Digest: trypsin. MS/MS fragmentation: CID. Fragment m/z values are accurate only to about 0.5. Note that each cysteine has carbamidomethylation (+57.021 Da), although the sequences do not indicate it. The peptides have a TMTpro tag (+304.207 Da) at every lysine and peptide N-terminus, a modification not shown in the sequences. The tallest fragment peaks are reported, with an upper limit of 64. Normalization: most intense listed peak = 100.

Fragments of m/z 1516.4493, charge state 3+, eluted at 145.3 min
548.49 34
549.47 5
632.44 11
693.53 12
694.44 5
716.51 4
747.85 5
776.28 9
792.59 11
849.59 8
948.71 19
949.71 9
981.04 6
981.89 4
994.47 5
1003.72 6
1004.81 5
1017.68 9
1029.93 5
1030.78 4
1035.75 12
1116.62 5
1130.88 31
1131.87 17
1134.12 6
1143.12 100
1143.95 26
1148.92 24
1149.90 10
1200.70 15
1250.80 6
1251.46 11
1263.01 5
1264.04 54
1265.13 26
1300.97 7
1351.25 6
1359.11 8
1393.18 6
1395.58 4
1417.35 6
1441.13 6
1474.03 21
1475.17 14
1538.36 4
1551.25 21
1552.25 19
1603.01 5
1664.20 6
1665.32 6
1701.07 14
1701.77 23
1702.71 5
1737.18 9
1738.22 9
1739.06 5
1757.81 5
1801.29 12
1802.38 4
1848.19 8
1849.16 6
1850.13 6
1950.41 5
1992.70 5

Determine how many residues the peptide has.
Residue count: 32.

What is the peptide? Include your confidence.
ICDVGVSLPLDENMTVTDPEACYIGTEPWKPK
Match confidence: confident
Also possible: none

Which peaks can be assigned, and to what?
y2 548.49; y2 M+1 549.47; b3 693.53; b3 M+1 694.44; y7^2+ 747.85; y8^2+ 776.28; b4 792.59; b5 849.59; b6 948.71; b6 M+1 949.71; y11^2+ 994.47; b7-H2O 1017.68; y12^2+ 1029.93; b7 1035.75; b8-H2O 1130.88; b8-H2O M+1 1131.87; y14^2+ 1143.12; y4-H2O or b8 1148.92; y16^2+ 1250.80; y5 1264.04; y5 M+1 1265.13; b11 1474.03; b11 M+1 1475.17; y8 1551.25; y8 M+1 1552.25; b12 1603.01; y9 1664.20; y9 M+1 1665.32; b14 1848.19; b14 M+1 1849.16

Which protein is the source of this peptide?
Lymphokine-activated killer T-cell-originated protein kinase (PBK, Q96KB5), residues 184 to 215.

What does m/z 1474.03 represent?
m/z 1474.03 = b11; the first 11 residues (ICDVGVSLPLD), charge 1+.

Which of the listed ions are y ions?
y2, y5, y7, y8, y9, y11, y12, y14 and y16.